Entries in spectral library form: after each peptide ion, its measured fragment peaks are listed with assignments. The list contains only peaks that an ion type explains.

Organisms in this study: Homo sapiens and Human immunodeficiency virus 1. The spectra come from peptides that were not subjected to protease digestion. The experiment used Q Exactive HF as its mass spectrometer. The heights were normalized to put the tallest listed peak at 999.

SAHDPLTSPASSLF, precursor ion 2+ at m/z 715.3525
110.0716 177 "immonium H" | 120.0809 470 "immonium F"
166.0863 266 "y1+" | 169.0970 149 "internal PA"
173.1288 169 "internal SL-CO" | 201.1233 165 "internal SL"
238.1186 171 "internal SPA-H2O" | 256.1293 251 "internal SPA"
279.1705 350 "y2+" | 343.1610 100 "internal SPAS"
411.1625 344 "b4+" | 456.2454 105 "internal PASSL"
621.2980 188 "b6+" | 621.3237 256 "y6+"
704.3355 159 "b7-H2O+" | 722.3463 355 "b7+"
791.3678 484 "b8-H2O+" | 809.3781 903 "b8+"
888.4174 230 "b9-H2O+" | 906.4299 216 "b9+"
949.4725 85 "a10+" | 959.4562 240 "b10-H2O+"
977.4680 721 "b10+" | 1046.4885 343 "b11-H2O+"
1064.4988 196 "b11+" | 1133.5215 999 "b12-H2O+"
1151.5323 321 "b12+" | 1246.6023 122 "b13-H2O+"
Assignment confidence: 0.99

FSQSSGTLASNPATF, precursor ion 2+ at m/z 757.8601
120.0808 999 "immonium F" | 141.1023 108 "internal PA-CO"
166.0862 340 "y1+" | 169.0972 252 "internal PA"
212.1028 99 "internal NP" | 216.0980 331 "internal SQ"
235.1076 99 "b2+" | 249.1235 219 "y2-H2O+"
252.1342 143 "internal PAT-H2O" | 267.1337 881 "y2+"
270.1447 348 "internal PAT" | 345.1558 111 "b3-H2O+"
363.1657 96 "b3+" | 417.2130 566 "y4-H2O+"
435.2238 711 "y4+" | 689.3237 115 "y7-H2O+"
790.3715 156 "b8-H2O+" | 808.3837 92 "b8+"
861.4091 136 "b9-H2O+" | 879.4186 199 "b9+"
1062.4834 202 "b11-H2O+" | 1080.4944 235 "b11+"
Assignment confidence: 0.99

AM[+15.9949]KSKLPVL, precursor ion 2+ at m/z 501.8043
70.0650 459 "immonium P" | 72.0807 999 "immonium V"
84.0806 498 "immonium K-NH3" | 86.0962 931 "immonium L/I"
132.1015 267 "y1+" | 155.0812 168 "b2-CH4SO+"
219.0791 192 "b2+" | 328.2226 269 "y3+"
656.4324 128 "y6+" | 657.3730 129 "b6-H2O+"
675.3840 231 "b6+" | 708.4388 126 "b7-CH4SO+"
772.4359 249 "b7+" | 784.5268 338 "y7+"
807.5076 354 "b8-CH4SO+" | 843.5097 563 "a8+"
871.5049 470 "b8+" | 1002.5990 453 "p+"
Assignment confidence: 0.99

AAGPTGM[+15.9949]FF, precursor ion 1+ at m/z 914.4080
200.1027 56 "b3+" | 313.1542 63 "y2+"
380.1928 82 "b5-H2O+" | 398.2034 85 "b5+"
403.1642 66 "internal PTGM[+15.9949]" | 460.1870 150 "y3+"
517.2106 65 "y4+" | 538.2618 250 "b7-CH4SO+"
584.2495 162 "b7-H2O+" | 602.2601 262 "b7+"
651.3123 75 "y6-CH4SO+" | 685.3302 165 "b8-CH4SO+"
708.3351 237 "y7-CH4SO+" | 715.3113 369 "y6+"
721.3325 101 "a8+" | 731.3175 155 "b8-H2O+"
749.3289 289 "b8+" | 772.3325 999 "y7+"
843.3704 57 "y8+" | 850.4091 429 "p-CH4SO+"
896.3983 82 "p-H2O+"
Assignment confidence: 0.99